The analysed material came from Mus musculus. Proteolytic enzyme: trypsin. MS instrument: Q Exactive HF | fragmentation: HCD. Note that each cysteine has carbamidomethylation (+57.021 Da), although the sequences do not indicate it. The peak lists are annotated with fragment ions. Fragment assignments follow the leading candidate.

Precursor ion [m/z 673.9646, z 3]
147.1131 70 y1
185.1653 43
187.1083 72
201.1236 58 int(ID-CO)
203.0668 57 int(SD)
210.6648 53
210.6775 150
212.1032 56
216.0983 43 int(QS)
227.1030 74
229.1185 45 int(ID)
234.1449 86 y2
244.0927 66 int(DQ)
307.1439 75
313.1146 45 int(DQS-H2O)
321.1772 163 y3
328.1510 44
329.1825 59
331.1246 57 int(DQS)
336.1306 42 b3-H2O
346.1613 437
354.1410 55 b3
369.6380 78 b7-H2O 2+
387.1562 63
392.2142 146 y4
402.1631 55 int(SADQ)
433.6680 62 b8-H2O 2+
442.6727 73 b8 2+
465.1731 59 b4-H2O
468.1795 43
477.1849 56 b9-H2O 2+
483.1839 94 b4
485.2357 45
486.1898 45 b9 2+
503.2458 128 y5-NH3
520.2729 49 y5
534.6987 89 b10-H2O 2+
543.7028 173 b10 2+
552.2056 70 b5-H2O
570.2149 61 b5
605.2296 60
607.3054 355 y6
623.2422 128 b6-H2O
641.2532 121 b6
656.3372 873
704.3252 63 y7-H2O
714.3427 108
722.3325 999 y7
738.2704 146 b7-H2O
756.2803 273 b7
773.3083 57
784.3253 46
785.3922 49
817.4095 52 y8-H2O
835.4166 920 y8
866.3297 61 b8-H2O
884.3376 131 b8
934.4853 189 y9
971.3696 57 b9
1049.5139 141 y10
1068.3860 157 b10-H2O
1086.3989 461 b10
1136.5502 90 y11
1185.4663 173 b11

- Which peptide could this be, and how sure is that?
  ESHESADQSDVIDSQASSK (confidence 99%)

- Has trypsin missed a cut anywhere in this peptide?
  The peptide contains none.

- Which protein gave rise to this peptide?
  Osteopontin (Spp1, Q3TLP1), residues 231 to 249.

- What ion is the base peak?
  The ion at m/z 722.3325 is y7, corresponding to the last 7 residues (DSQASSK), charge 1+.